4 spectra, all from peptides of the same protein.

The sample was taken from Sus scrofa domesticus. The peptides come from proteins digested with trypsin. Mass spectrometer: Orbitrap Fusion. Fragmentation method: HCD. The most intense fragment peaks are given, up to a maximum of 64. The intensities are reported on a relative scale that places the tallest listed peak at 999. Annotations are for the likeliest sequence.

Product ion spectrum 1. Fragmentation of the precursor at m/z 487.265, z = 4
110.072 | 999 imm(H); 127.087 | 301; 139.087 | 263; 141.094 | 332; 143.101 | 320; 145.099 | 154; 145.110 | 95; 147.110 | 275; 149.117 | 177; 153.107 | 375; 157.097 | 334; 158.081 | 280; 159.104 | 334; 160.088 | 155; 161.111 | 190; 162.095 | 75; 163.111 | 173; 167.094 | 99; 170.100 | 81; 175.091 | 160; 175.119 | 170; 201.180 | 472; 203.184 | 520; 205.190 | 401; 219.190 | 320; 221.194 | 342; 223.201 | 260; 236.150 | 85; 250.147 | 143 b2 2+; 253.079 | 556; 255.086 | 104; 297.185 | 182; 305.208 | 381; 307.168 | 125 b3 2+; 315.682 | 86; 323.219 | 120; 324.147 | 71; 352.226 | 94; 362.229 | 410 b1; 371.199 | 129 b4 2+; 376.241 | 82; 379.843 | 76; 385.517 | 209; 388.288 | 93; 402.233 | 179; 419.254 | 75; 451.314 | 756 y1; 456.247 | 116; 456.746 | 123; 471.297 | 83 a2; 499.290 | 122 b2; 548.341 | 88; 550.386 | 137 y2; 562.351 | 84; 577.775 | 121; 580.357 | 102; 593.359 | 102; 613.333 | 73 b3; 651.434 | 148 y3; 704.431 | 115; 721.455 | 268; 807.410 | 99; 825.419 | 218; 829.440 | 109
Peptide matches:
1. (+304.21)-GHNQC(+57.02)SGHLTVK(+304.21): 0.99

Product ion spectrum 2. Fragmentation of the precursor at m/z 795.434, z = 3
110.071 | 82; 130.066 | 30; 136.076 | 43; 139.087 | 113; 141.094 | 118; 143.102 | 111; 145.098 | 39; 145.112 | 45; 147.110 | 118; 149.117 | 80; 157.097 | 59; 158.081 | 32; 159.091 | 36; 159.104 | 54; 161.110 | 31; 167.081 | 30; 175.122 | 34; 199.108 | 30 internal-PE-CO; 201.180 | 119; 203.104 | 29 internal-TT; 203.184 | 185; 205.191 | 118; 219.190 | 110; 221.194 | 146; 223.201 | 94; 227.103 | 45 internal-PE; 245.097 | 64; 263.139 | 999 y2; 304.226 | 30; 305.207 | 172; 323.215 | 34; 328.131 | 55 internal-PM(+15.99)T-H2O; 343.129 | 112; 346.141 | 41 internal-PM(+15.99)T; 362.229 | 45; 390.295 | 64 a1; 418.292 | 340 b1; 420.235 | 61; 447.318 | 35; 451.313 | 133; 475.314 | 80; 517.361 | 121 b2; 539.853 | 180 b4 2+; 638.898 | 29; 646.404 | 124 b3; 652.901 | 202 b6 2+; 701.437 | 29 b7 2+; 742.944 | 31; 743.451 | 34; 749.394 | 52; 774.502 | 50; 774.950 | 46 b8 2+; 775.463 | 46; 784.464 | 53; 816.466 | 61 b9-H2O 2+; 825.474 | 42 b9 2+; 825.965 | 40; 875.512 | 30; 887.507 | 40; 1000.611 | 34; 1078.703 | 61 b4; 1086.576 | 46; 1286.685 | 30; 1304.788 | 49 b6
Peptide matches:
1. (+304.21)-IVEK(+304.21)PEPM(+15.99)TVTTGNPF: 0.85
2. (+304.21)-IVEK(+304.21)PEP(+15.99)MTVTTGNPF: 0.10
The peaks do not settle the modification site.

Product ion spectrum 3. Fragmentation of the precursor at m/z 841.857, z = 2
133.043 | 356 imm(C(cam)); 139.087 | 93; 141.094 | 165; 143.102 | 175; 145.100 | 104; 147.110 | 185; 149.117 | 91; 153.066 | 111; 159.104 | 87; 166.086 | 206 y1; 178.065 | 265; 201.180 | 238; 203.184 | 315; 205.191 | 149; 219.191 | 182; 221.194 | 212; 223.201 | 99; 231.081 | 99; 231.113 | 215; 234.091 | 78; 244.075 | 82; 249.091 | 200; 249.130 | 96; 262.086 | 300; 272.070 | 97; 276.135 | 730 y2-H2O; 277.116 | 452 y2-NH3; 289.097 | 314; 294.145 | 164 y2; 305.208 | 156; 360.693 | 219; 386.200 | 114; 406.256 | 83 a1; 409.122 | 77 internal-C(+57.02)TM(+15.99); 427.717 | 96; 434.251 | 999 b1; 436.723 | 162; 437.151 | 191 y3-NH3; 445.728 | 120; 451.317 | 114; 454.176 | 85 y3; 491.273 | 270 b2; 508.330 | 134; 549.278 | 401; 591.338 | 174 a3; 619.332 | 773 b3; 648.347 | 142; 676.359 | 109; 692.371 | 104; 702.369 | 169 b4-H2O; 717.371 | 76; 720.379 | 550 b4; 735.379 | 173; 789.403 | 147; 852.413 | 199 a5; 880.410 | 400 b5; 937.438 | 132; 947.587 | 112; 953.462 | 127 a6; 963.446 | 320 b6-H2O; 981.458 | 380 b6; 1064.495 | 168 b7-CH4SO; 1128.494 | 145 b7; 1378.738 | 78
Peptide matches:
1. (+304.21)-EGQTC(+57.02)TM(+15.99)TC(+57.02)QF: 0.99

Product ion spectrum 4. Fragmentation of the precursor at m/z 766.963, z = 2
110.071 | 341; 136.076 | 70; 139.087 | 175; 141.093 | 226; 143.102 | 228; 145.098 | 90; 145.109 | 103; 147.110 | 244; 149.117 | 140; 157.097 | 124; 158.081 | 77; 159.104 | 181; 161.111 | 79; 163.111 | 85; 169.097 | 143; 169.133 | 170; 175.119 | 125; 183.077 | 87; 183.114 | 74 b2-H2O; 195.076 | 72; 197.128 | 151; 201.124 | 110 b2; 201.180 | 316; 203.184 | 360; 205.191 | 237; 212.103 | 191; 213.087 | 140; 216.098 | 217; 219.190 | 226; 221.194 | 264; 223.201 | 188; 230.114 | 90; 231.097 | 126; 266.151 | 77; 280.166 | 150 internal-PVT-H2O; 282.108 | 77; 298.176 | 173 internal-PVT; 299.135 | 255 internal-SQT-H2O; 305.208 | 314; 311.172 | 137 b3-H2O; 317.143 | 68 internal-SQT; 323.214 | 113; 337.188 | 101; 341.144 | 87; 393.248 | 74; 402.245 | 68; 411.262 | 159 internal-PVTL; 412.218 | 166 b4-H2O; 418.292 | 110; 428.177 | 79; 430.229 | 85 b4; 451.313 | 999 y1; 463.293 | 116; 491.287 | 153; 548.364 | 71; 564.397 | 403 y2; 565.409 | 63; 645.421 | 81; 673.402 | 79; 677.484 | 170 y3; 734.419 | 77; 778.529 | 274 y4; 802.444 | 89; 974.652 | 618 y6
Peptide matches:
1. LSQTEPVTLIK(+304.21): 0.99

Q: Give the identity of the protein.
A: Titin (A0A480SN35).